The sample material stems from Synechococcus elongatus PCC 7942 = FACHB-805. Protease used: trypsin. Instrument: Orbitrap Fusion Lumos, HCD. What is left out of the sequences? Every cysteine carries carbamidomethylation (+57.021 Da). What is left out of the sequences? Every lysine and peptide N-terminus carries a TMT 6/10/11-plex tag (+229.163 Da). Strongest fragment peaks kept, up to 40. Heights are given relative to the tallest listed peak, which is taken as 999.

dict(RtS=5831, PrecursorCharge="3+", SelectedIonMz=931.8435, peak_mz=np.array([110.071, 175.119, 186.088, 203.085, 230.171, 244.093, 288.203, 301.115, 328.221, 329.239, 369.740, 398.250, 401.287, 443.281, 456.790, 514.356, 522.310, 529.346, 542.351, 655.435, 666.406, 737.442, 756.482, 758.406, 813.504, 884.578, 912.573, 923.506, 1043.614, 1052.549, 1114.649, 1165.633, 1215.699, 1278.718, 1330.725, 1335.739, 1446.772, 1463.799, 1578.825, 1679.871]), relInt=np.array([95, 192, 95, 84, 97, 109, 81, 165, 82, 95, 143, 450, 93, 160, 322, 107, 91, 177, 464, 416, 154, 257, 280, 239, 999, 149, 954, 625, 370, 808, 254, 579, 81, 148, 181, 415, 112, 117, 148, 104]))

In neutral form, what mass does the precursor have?
2792.509 Da, obtained as 3 × (m/z − 1.00728).

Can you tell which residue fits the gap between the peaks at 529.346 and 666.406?
The match is histidine (H): gap 137.060, residue mass 137.059.

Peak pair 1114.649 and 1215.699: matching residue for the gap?
That is a gap of 101.050, so it matches threonine (T) (residue mass 101.048).

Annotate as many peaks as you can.
110.071	immonium H
175.119	y_1
186.088	internal QG
203.085	internal MA
230.171	tag ion
244.093	internal DQ
288.203	y_2
301.115	internal DQG
329.239	b_1
401.287	y_3
443.281	b_2
514.356	a_3
529.346	y_4
542.351	b_3
655.435	b_4
666.406	y_5
737.442	y_6
756.482	b_5
813.504	b_6
884.578	a_7
912.573	b_7
923.506	y_8
1043.614	b_8
1052.549	y_9
1114.649	b_9
1165.633	y_10
1215.699	b_10
1278.718	y_11
1330.725	b_11
1335.739	y_12
1446.772	y_13-NH3
1463.799	y_13
1578.825	y_14
1679.871	y_15

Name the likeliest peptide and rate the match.
1) VNVLTGVMATDQGLIEGEAHQLLR (firm)

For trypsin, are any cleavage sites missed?
It has none.

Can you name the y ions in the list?
y1, y2, y3, y4, y5, y6, y8, y9, y10, y11, y12, y13, y14 and y15.